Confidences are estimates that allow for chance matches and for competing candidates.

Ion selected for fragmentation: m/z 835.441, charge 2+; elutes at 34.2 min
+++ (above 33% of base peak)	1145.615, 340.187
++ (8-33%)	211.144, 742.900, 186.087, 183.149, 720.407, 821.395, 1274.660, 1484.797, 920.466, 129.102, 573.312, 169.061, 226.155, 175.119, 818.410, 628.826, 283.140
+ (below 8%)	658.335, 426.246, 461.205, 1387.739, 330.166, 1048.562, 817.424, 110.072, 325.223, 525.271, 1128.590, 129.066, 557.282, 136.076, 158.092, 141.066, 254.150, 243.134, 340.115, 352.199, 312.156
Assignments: 136.076 [imm. Y] | 158.092 [a2] | 169.061 [b2-NH3] | 175.119 [y1] | 183.149 [internal PL-CO] | 186.087 [b2] | 211.144 [internal PL] | 226.155 [internal PK] | 243.134 [internal LE] | 283.140 [b3] | 325.223 [internal PKV] | 340.187 [internal PLE] | 352.199 [y3-NH3] | 426.246 [y4] | 525.271 [b5] | 557.282 [y5] | 573.312 [y10++] | 628.826 [y11-H2O++] | 658.335 [y6] | 742.900 [y13++] | 821.395 [y7] | 920.466 [y8] | 1048.562 [y9] | 1128.590 [y10-NH3] | 1145.615 [y10] | 1274.660 [y11] | 1387.739 [y12] | 1484.797 [y13]
Proposed peptide: GQPLEPKVYTMGPPR
Estimated probability: 0.99
Next best: none
Elemental formula: C75H120N20O21S; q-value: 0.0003; Neutral mass: 1668.867 Da

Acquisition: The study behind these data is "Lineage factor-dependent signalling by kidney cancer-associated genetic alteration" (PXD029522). The sample material stems from Homo sapiens. Digestion: trypsin. Mass spectrometer Q Exactive, fragmentation HCD.